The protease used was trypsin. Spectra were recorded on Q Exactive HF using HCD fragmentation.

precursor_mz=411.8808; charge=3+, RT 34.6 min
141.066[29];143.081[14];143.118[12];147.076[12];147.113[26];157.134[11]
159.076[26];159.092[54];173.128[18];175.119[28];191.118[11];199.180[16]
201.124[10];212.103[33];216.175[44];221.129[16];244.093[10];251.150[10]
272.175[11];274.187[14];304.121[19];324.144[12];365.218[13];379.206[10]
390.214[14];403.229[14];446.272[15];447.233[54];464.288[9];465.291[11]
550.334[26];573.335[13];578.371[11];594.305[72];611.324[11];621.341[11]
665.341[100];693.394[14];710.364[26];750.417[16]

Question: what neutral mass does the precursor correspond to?
1232.621 Da. Working: subtract the proton mass 1.00728 from the m/z, then multiply by 3.

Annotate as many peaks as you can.
159.092 imm. W, 447.233 y(7)-NH3 2+, 175.119 y(1), 403.229 y(3), 274.187 y(2), 324.144 b(2), 611.324 y(5)

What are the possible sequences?
1) WHWLAHEVR 99%